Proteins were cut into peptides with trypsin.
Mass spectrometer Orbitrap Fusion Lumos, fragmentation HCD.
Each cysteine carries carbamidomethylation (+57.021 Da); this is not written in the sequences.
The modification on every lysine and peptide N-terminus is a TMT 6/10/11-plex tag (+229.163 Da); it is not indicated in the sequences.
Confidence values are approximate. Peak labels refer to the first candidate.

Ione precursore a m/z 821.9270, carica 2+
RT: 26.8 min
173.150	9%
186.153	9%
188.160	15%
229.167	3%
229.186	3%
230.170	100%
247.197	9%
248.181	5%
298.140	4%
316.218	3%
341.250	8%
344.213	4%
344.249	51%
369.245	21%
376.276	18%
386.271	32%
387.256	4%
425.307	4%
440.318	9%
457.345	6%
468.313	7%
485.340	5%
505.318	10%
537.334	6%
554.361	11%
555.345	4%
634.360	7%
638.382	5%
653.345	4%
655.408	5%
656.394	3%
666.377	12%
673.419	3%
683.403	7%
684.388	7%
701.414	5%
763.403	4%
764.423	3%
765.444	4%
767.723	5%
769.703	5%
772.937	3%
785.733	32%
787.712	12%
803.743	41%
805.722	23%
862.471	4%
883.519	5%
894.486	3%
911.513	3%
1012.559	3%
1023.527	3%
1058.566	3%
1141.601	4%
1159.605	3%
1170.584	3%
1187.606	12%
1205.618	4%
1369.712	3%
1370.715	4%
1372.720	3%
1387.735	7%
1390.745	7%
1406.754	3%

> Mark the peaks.
376.276 = y1 +K; 505.318 = y2 +E; 634.360 = y3 +E; 763.403 = y4 +E; 862.471 = y5 +V; 386.271 = b1 +R; 485.340 = b2 +V; 1159.605 = y8-H3PO4; 468.313 = b2-NH3; 554.361 = b3-H3PO4; 683.403 = b4-H3PO4; 911.513 = b6-H3PO4; 457.345 = a2; 772.937 = precursor-H3PO4++; 230.170 = cleaved tag

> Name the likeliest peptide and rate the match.
RVS(+79.97)EVEEEK
Reliability: very high

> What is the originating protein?
U4/U6.U5 tri-snRNP-associated protein 1 (SART1, O43290), residues 446 to 454.